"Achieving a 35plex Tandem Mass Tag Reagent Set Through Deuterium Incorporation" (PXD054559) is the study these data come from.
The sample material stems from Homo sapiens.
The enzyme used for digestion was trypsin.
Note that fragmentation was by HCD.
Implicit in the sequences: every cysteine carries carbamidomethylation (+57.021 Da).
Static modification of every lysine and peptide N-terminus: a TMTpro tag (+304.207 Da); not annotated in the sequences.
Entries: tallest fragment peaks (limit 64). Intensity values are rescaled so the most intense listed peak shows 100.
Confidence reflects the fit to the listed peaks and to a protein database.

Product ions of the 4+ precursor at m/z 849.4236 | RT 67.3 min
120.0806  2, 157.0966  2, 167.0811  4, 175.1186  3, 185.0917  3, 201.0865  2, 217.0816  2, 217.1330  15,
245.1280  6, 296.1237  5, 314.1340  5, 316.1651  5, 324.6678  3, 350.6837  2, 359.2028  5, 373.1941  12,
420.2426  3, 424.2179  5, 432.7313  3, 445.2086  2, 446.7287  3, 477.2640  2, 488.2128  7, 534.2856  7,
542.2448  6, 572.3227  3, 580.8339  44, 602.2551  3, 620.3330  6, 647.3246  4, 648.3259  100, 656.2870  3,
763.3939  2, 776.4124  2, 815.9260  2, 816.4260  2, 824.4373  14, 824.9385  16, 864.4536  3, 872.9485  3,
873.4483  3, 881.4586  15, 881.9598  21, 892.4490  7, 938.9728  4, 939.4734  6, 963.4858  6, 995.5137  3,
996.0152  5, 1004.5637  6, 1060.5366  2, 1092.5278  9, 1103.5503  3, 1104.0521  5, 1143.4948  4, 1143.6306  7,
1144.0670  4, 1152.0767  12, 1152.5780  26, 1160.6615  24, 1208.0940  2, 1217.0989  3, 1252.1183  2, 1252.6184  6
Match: DGGNPFAEPSELDNPFQDPAVIQHRPSR
Probability: 99%
Mods: only the fixed ones
Molecular formula: C142[13C]7H225N41[15N]2O48
Monoisotopic mass: 3393.6663 Da
Error: -0.3 ppm
Matched intensity: 89%
Bond coverage: 15 of 27
Protein match: Secretory carrier-associated membrane protein 3 (SCAMP3, O14828)
Residues: 6-33
Organism: Homo sapiens
What each peak is:
120.08 → immonium F
157.10 → internal-PS-CO
167.08 → internal-PS-H2O
175.12 → y1
185.09 → internal-PS
201.09 → internal-AE
217.08 → internal-SE
217.13 → internal-PF-CO
245.13 → internal-PF
296.12 → internal-EPS-H2O
314.13 → internal-EPS
316.17 → internal-PFA
359.20 → y3
420.24 → b1
445.21 → internal-PFAE
477.26 → b2
488.21 → internal-PFQD
534.29 → b3
542.24 → internal-PSELD
572.32 → y10-NH3++
580.83 → y10++
620.33 → a4
648.33 → b4
656.29 → internal-PSELDN
763.39 → y6-NH3
815.93 → y14-NH3++
816.43 → y14-NH3++ M+1
824.44 → y14++
824.94 → y14++ M+1
864.45 → a6
872.95 → y15-NH3++
873.45 → y15-NH3++ M+1
881.46 → y15++
881.96 → y15++ M+1
892.45 → b6
938.97 → y16++
939.47 → y16++ M+1
963.49 → b7
995.51 → y17++
996.02 → y17++ M+1
1092.53 → b8
1103.55 → y19++
1104.05 → y19++ M+1
1143.63 → y10-NH3
1152.08 → y20++
1152.58 → y20++ M+1
1160.66 → y10
1208.09 → y21-NH3++
1252.12 → y22++
1252.62 → y22++ M+1